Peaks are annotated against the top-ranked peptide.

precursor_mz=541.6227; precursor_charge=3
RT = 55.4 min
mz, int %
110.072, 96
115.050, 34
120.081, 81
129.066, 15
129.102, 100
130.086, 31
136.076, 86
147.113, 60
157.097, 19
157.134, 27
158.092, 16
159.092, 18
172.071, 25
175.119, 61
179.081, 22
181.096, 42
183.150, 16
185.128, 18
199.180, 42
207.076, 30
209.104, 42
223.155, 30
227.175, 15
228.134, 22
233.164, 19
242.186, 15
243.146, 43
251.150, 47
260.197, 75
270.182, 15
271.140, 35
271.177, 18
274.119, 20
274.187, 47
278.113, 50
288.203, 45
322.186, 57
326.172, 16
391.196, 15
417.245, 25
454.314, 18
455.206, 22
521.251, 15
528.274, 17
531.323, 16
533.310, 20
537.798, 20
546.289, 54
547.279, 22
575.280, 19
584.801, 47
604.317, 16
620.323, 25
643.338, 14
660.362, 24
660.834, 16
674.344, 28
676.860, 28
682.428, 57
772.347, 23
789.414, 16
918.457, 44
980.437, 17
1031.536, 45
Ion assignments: Imm-H = 110.072 | b1 = 115.050 | y1-H2O = 129.102 | y1-NH3 = 130.086 | y1 = 147.113 | b2 = 172.071 | y2-H2O = 242.186 | a3 = 243.146 | y2 = 260.197 | internal-GVL = 270.182 | b3 = 271.140 | internal-LAH = 322.186 | y4 = 531.323 | y9(2+) = 584.801 | y10(2+) = 620.323 | y5-NH3 = 643.338 | y5 = 660.362 | y11(2+) = 676.860 | y6 = 789.414 | y7 = 918.457 | y8 = 1031.536
Matches:
1) [+43.0058]-AGVLAHLEEERDLK (85%)
2) something else (15%)
Formula: C69H115N21O24 | Precursor mass error: +2.4 ppm | Matched intensity: 40% | Bond coverage: 12 of 13 | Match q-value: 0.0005 | Measured neutral mass: 1621.846 Da | Order taken from the database: R11-D12

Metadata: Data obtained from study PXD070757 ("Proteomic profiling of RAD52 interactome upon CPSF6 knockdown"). Organism: Homo sapiens. Sample conditions: strain: HEK293T; material: cells; genotype: control shRNA; extract: anti-FLAG immunoprecipitation. For digestion, trypsin was used. Fragmentation: HCD; instrument: Q Exactive.